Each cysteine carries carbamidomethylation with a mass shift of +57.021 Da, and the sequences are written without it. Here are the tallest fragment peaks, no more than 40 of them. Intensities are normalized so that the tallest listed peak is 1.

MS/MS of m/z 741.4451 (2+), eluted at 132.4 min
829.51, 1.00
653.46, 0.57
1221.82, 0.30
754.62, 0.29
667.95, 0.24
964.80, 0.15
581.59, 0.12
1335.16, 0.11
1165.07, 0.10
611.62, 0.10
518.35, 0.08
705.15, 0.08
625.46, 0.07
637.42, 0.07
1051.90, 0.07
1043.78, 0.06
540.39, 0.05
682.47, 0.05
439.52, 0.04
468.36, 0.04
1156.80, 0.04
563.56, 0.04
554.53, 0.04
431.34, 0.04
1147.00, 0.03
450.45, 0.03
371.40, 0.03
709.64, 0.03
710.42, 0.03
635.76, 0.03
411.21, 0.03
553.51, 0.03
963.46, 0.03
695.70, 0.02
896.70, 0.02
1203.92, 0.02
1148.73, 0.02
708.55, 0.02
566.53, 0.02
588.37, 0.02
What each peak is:
431.34 y4
439.52 b4
518.35 y5
554.53 b5
625.46 a6
635.76 b6-H2O
653.46 b6
754.62 b7
829.51 y8
964.80 b9
1043.78 y10
1051.90 b10
1147.00 b11-H2O
1156.80 y11
1165.07 b11
1203.92 b12-H2O
1221.82 b12
1335.16 b13
Interpretation: LVLLDVTPLSLGIE
ID confidence: near certain, 99%
Chemical formula: C69H120N14O21
Monoisotopic mass: 1480.8752 Da
Precursor error: +0.3 ppm
Intensity explained: 73%
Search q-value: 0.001
Source protein: Iron-sulfur cluster biogenesis chaperone, mitochondrial (ssc1, P22774)
Location: 432-445
Taxon: Schizosaccharomyces pombe
Residues whose order the peaks leave open: L1-L3, P8-L9

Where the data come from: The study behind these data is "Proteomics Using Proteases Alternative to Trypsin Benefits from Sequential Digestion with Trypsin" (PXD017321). The analysed material came from Schizosaccharomyces pombe OY26. Conditions of this sample: strain: oy26; material: whole cell lysate; extract: in-gel digest with GluC. The protease used was Glu-C. Acquisition details: instrument LTQ Orbitrap Elite, fragmentation CID. Fragments were measured at unit resolution, so match them within 0.5 m/z.